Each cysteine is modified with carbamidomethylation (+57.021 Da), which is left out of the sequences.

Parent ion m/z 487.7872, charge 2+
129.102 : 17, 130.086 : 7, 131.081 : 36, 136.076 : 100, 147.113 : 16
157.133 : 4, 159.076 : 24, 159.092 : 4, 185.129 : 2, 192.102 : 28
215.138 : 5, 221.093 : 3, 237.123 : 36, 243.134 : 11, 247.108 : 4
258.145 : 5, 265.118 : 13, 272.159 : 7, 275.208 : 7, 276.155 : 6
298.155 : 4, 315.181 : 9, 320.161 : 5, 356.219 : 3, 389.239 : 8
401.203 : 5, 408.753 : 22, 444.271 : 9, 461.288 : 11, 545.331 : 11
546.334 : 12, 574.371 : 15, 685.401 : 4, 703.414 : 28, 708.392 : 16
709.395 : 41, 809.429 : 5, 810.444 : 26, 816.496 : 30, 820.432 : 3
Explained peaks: y1-H2O = 129.102, y1-NH3 = 130.086, a2 = 131.081, y1 = 147.113, int(AL-CO) = 157.133, b2 = 159.076, imm(W) = 159.092, int(AL) = 185.129, int(LE-CO) = 215.138, int(LE) = 243.134, b3 = 272.159, y2 = 275.208, int(WK) = 315.181, int(LEI) = 356.219, b4 = 401.203, y6^2 = 408.753, y7^2 = 444.271, y3 = 461.288, y4 = 574.371, y5-H2O = 685.401, y5 = 703.414, b7-H2O = 810.444, y6 = 816.496
Proposed peptide: SALEIWKK
Confidence in the match: 99%
Next best: none in contention
PTMs: none
Molecular formula: C46H75N11O12
Calculated monoisotopic mass: 973.5597 Da
Precursor error: +0.2 ppm
Share of listed intensity explained: 50%
Cleavages seen: 7 of 7
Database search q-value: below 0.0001
Order not fixed by the main ion series: none

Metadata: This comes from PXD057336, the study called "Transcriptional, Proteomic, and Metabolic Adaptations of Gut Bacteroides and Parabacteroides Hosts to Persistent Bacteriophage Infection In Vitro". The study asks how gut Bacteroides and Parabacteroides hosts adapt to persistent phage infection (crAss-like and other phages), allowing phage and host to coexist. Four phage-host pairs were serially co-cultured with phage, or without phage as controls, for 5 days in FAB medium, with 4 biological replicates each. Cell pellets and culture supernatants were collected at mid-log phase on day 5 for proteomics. Proteins were digested with trypsin. Spectra from Orbitrap Exploris 480, fragmentation method HCD.